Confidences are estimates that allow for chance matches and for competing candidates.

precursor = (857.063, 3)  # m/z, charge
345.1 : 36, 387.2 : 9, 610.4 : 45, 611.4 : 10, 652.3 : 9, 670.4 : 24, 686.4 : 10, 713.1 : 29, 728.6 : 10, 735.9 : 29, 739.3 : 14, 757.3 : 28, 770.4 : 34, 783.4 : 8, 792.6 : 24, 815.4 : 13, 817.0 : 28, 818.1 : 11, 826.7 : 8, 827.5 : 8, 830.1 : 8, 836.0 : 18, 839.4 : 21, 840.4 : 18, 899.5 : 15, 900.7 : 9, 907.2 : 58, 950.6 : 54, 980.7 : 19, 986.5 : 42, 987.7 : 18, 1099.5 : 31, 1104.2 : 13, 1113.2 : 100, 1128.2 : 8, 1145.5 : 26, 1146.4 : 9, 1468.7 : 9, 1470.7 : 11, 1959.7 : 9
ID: DLSGPEASPSGM(ox)PEVLSEC(cam)PPAPTK
Confidence: 0.90
Mods: oxidation on M12 and carbamidomethylation on C19
Molecular formula: C108H173N27O41S2
Theoretical neutral mass: 2568.1724 Da
Source protein: Protrudin (Zfyve27, Q3TXX3)
Matched peaks: y3 345.1 | y6 610.4 | y7 770.4 | y8 899.5 | y9 986.5 | y10 1099.5 | y13²⁺ 713.1 | y15²⁺ 815.4 | y17²⁺ 907.2 | y18²⁺ 950.6 | b7 670.4 | b8 757.3 | b12 1145.5 | b14²⁺ 686.4 | b15 1470.7 | b15²⁺ 735.9 | b16²⁺ 792.6 | b17²⁺ 836.0 | b19 1959.7 | b19²⁺ 980.7 | b22²⁺ 1113.2 | b7-H2O 652.3 | b8-H2O 739.3 | b16-H2O²⁺ 783.4 | b22-H2O²⁺ 1104.2 | y6+i 611.4 | y9+i 987.7 | b12+i 1146.4

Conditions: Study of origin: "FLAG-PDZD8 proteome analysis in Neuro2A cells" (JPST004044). The analysed material came from Mus musculus. Conditions of this sample: strain: Neuro2A; material: cells; extract: FLAG immunoprecipitate. Enzyme used for proteolysis: trypsin. Source instrument: LTQ Orbitrap. The fragment scans are low resolution (about ±0.5 m/z).